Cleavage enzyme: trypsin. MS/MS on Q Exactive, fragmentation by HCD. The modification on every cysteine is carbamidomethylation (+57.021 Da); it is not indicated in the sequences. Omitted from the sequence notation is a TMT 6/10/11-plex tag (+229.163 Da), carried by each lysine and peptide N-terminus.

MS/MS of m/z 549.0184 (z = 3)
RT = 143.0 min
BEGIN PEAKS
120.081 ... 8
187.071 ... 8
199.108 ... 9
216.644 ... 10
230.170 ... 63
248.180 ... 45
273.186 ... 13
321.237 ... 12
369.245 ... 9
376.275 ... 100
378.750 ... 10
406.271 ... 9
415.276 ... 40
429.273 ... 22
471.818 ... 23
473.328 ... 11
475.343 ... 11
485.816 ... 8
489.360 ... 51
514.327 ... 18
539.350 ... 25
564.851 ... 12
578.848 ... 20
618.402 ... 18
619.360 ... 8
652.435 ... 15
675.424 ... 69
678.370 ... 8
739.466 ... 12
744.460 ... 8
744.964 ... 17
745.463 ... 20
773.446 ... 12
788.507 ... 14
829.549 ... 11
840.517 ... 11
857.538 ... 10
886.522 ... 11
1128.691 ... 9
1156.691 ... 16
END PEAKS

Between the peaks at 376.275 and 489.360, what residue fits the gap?
With a residue mass of 113.084, leucine or isoleucine (L/I) matches the gap of 113.085.

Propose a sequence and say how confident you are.
- RLGLSTLGELK (confidence 99%)

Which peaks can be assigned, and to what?
187.071 is internal GE | 230.170 is intact tag | 376.275 is y1 | 378.750 is b5^2 | 429.273 is b6^2 | 485.816 is b7^2 | 489.360 is y2 | 514.327 is b8^2 | 539.350 is b3-NH3 | 578.848 is b9^2 | 618.402 is y3 | 652.435 is b4-NH3 | 675.424 is y4 | 739.466 is b5-NH3 | 788.507 is y5 | 829.549 is a6 | 840.517 is b6-NH3 | 857.538 is b6 | 1128.691 is y9-H2O | 1156.691 is b9

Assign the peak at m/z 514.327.
The ion b8^2 gives the peak at m/z 514.327; it corresponds to the first 8 residues (RLGLSTLG), charge 2+.

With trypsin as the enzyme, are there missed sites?
1 left uncut: after R1.

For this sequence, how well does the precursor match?
The m/z should be 549.0186 in theory, so the error is -0.4 ppm.